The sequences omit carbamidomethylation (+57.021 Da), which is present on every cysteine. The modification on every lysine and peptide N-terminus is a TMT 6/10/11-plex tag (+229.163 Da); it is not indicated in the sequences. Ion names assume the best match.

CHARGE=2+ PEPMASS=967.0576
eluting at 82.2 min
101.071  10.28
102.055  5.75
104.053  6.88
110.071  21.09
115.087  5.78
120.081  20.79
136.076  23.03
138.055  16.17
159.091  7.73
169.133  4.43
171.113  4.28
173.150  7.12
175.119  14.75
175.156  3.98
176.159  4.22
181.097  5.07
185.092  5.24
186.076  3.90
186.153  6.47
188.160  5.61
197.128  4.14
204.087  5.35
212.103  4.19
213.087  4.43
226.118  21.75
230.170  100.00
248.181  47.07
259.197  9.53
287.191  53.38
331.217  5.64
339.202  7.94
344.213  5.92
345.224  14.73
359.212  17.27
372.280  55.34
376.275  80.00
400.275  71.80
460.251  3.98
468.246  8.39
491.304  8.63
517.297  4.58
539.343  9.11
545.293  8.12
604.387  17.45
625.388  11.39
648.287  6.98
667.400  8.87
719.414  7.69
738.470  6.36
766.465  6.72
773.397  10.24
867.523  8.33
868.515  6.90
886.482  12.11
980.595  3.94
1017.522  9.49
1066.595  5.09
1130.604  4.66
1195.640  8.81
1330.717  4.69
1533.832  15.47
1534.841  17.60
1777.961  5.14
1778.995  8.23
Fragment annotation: 376.275 is y1 +K; 491.304 is y2 +D; 604.387 is y3 +I; 719.414 is y4 +D; 1066.595 is y7 +VTF; 1195.640 is y8 +E; 1533.832 is y11 +PQI; 287.191 is b1 +G; 400.275 is b2 +I; 625.388 is b4 +PQ; 738.470 is b5 +I; 259.197 is a1; 372.280 is a2; 226.118 is int. PQ; 339.202 is int. IPQ; 468.246 is int. PQIE; 101.071 is immonium Q; 102.055 is immonium E; 120.081 is immonium F; 230.170 is tag ion; 1534.841 is y11 13C
Leading candidate: GIPQIEVTFDIDK
Posterior probability: 99%
Elemental formula: C83[13C]8H147N17[15N]2O26; Theoretical neutral mass: 1932.0974 Da; Explained intensity: 59%; Bond coverage: 9 of 12; Measured neutral mass: 1932.101 Da; Residues the ladder does not order: P3-Q4, V7-F9

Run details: The digest was prepared with trypsin. Acquisition details: instrument Q Exactive, fragmentation HCD.